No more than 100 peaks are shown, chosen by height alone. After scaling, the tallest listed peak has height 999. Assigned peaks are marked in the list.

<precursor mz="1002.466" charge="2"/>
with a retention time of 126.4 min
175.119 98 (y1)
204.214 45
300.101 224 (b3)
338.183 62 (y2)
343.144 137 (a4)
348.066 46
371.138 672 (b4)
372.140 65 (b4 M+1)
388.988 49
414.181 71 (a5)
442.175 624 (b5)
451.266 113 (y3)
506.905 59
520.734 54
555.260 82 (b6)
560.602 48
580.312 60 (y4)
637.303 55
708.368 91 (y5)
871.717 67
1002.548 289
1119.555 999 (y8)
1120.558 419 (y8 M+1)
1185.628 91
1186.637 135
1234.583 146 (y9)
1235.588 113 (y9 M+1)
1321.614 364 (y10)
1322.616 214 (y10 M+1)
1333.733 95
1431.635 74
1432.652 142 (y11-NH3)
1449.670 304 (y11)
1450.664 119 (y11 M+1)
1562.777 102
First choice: [Glu->pyro-Glu]-EGMAALQSDPWQQELYR
Assignment confidence: 0.75
Precursor neutral mass: 2002.917 Da

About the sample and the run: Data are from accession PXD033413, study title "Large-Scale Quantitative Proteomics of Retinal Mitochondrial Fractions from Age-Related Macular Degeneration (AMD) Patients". The sample under study is from Homo sapiens. Sample details: material: retinal pigment epithelium, organelle-enriched fraction; clinical group: no AMD (Minnesota Grading System stage 1). The sample was digested using trypsin. Recorded on Orbitrap Fusion Lumos.